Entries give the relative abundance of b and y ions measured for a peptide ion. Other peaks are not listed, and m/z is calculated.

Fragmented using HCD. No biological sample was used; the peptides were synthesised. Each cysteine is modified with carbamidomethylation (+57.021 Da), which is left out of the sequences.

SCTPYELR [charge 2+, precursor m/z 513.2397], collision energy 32
175.119 7 y1
248.070 25 b2
288.203 17 y2
290.658 1 y4^2
339.184 23 y5^2
349.118 5 b3
389.708 3 y6^2
417.246 8 y3
469.724 1 y7^2
580.309 13 y4
677.362 100 y5
778.409 40 y6
938.440 1 y7

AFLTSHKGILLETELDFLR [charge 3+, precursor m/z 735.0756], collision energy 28
175.119 25 y1
219.113 63 b2
288.203 5 y2
332.195 16 y5^2
332.197 16 b3
433.245 5 b4
435.271 22 y3
534.814 30 b10^2
550.298 40 y4
591.356 24 b11^2
655.877 27 b12^2
657.336 4 b6
663.382 59 y5
706.401 12 b13^2
770.922 17 b14^2
773.946 5 y13^2
792.425 36 y6
827.464 6 b15^2
842.452 14 b8
842.475 14 y14^2
885.991 21 y15^2
893.473 100 y7
936.515 65 y16^2
955.536 7 b9
993.057 28 y17^2
1022.515 65 y8
1068.620 15 b10
1135.599 31 y9
1248.683 6 y10

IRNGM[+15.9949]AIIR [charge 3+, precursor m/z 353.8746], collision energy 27
175.119 48 y1
201.147 4 y3^2
221.132 12 b4^2
270.192 6 b2
288.203 100 y2
294.650 14 b5^2
330.168 3 b6^2
384.235 7 b3
401.287 73 y3
441.257 60 b4
472.324 93 y4
473.766 31 y8^2
588.292 23 b5
659.329 23 b6

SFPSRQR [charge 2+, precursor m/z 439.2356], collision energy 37
175.119 62 y1
235.108 15 b2
303.178 16 y2
322.185 100 y5^2
395.720 21 y6^2
546.311 6 y4
575.294 9 b5
643.363 47 y5

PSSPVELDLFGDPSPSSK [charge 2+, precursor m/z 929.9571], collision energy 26
147.113 2 y1
185.092 6 b2
234.145 2 y2
272.124 14 b3
418.230 22 y4
468.245 11 b5
505.262 2 y5
597.288 14 b6
602.314 100 y6
710.372 14 b7
717.341 8 y7
774.363 33 y8
794.399 30 y15^2
825.399 17 b8
837.915 25 y16^2
921.431 51 y9
938.483 10 b9
1034.515 17 y10
1085.551 10 b10
1149.542 25 y11
1257.600 41 b12
1262.626 17 y12
1391.669 11 y13
1441.685 4 b14
1587.790 9 y15

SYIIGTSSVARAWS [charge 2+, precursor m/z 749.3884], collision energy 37
251.103 100 b2
364.187 38 b3
590.305 11 y5
776.405 11 y7
863.437 21 y8
964.485 18 y9
1021.506 65 y10
1134.590 42 y11
1135.611 25 b11

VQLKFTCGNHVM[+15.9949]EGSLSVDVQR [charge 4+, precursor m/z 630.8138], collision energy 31
175.119 35 y1
228.134 48 b2
303.178 14 y2
341.218 10 b3
352.190 4 y6^2
402.246 42 y3
477.901 6 b12^3
517.273 100 y4
520.915 4 b13^3
593.295 18 b10^2
616.341 46 y5
642.830 6 b11^2
703.373 76 y6
716.347 17 b12^2
780.869 8 b13^2
809.379 16 b14^2
852.895 18 b15^2
909.437 8 b16^2
934.482 4 b8
952.933 5 y17^2
960.511 6 y9
1048.524 10 b9

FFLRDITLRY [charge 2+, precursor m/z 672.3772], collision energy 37
182.081 37 y1
295.144 91 b2
338.182 16 y2
408.228 8 b3
447.248 5 b7^2
451.266 14 y3
468.767 11 y7^2
525.309 18 y8^2
552.314 47 y4
564.329 36 b4
581.840 54 b9^2
598.843 8 y9^2
665.398 99 y5
679.356 100 b5
780.425 96 y6
792.440 29 b6
893.488 81 b7
1006.572 46 b8

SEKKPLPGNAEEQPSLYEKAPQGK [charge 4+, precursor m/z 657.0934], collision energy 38
147.113 12 y1
173.092 9 b3^2
204.134 25 y2
217.082 21 b2
314.692 4 y6^2
332.193 6 y3
342.208 3 b6^2
345.177 5 b3
379.214 2 y7^2
390.734 3 b7^2
419.245 4 b8^2
429.246 100 y4
460.745 10 y8^2
473.272 11 b4
476.267 5 b9^2
500.283 44 y5
511.785 10 b10^2
517.287 8 y9^2
560.803 7 y10^2
570.325 5 b5
576.306 14 b11^2
609.330 34 y11^2
628.378 26 y6
640.828 15 b12^2
648.322 6 y18^3
673.359 3 y12^2
683.409 24 b6
704.857 12 b13^2
718.367 6 y20^3
757.420 21 y7
796.899 2 b15^2
837.483 4 b8
920.484 29 y8
951.526 4 b9
1033.568 7 y9
1120.600 6 y10
1151.605 3 b11
1217.652 20 y11

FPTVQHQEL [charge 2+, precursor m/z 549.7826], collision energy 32
132.102 36 y1
245.128 38 b2
346.176 63 b3
389.203 10 y3
419.714 27 b7^2
445.245 4 b4
476.248 100 y8^2
484.235 19 b8^2
526.262 64 y4
573.303 7 b5
654.321 28 y5
710.362 24 b6
753.389 37 y6
838.421 23 b7
854.437 100 y7
951.489 47 y8
967.463 6 b8

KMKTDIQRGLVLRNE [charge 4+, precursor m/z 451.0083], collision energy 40
148.060 9 y1
260.143 23 b2
262.103 9 y2
302.660 4 b5^2
418.204 36 y3
438.249 2 y11^3
478.785 14 y8^2
514.630 5 y13^3
529.792 3 b9^2
531.289 100 y4
542.815 60 y9^2
586.334 8 b10^2
599.357 72 y10^2
630.357 28 y5
635.869 2 b11^2
656.870 36 y11^2
707.394 79 y12^2
743.441 4 y6
771.442 22 y13^2
800.462 16 y7

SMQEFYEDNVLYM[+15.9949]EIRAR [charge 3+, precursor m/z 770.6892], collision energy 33
175.119 26 y1
219.080 39 b2
246.156 10 y2
258.174 2 y4^2
347.138 33 b3
476.181 21 b4
477.745 3 y7^2
515.341 18 y4
534.287 8 y8^2
583.821 8 y9^2
623.249 3 b5
640.843 65 y10^2
644.384 6 y5
698.356 39 y11^2
762.877 63 y12^2
791.419 4 y6
844.409 100 y13^2
917.943 88 y14^2
954.483 3 y7
982.465 70 y15^2
1046.494 29 y16^2

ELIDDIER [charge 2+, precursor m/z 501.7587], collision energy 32
175.119 24 y1
243.134 24 b2
304.162 10 y2
380.695 6 y6^2
417.246 19 y3
532.273 36 y4
647.299 100 y5
760.384 49 y6
873.468 2 y7

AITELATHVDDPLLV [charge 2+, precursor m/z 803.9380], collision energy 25
118.086 1 y1
185.128 3 b2
231.170 36 y2
286.176 2 b3
415.219 3 b4
441.307 17 y4
528.303 3 b5
556.334 2 y5
583.788 11 b11^2
599.340 2 b6
632.314 100 b12^2
688.856 31 b13^2
745.398 14 b14^2
837.446 3 b8
907.488 2 y8
936.515 5 b9
1008.536 2 y9
1051.542 7 b10
1079.573 4 y10
1166.569 50 b11
1263.622 6 b12
1376.706 60 b13
1422.747 1 y13
1489.790 1 b14